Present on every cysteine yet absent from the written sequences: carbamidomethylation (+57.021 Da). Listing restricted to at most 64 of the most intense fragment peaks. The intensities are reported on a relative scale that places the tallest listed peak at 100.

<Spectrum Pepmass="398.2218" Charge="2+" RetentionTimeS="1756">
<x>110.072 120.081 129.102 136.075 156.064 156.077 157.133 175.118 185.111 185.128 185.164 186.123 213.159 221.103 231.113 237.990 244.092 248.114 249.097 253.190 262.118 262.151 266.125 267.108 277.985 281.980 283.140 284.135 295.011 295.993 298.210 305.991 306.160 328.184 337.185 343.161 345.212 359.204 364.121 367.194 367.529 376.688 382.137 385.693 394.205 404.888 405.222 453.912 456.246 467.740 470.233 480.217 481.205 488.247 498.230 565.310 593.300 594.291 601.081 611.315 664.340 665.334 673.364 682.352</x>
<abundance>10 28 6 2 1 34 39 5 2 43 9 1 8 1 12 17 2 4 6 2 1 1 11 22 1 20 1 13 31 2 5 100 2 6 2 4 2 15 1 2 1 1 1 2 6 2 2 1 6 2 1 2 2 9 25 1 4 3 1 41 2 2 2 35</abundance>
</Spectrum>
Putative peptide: IALVDQH, 98%
Modified residues: none
Chemical formula: C35H58N10O11
Monoisotopic mass: 794.4287 Da
Share of listed intensity explained: 52%
Backbone bonds with an ion: 5 of 6
Protein match: Malonate--CoA ligase ACSF3, mitochondrial (ACSF3, Q4G176)
Protein's organism: Homo sapiens
Fragment annotation:
y1: 156.077
y2: 284.135
y4: 498.230
y5: 611.315
y5++: 306.160
y6: 682.352
b2: 185.128
b3: 298.210
y2-H2O: 266.125
y2-NH3: 267.108
y3-NH3: 382.137
y4-H2O: 480.217
y4-NH3: 481.205
y5-H2O: 593.300
y5-NH3: 594.291
y6-H2O: 664.340
a2: 157.133
internal-LV-CO: 185.164
internal-LV: 213.159
internal-DQ: 244.092
internal-LVD: 328.184
internal-VDQ: 343.161
internal-LVDQ: 456.246
imm(H): 110.072

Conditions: Species: Homo sapiens. Fragmentation: HCD.